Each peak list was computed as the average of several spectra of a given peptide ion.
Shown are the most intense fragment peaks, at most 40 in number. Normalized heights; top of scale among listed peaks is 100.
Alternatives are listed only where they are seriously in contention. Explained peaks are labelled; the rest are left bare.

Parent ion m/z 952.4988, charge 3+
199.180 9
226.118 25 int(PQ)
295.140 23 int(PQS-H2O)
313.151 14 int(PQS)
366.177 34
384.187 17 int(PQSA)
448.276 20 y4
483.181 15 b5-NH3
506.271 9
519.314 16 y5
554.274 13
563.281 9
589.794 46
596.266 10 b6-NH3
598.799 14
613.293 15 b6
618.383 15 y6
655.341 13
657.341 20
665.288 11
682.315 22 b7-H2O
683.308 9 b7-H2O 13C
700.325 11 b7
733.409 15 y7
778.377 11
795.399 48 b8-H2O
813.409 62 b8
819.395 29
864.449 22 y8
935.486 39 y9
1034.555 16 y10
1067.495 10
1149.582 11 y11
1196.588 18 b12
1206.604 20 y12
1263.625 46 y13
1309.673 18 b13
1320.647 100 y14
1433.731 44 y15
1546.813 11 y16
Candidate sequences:
1) QAQGDISIPQSALIIGGGDVAMDVASTLK: 99%
Intensity explained: 75%
Protein match: NAD-dependent dihydropyrimidine dehydrogenase subunit PreT (preT, P76440)
Residues: 245-273
Protein's organism: Escherichia coli
Residues the ladder does not order: Q1-I6, P9-A12, S26-K29

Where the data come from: The sample is from Escherichia coli. Frag. method: HCD.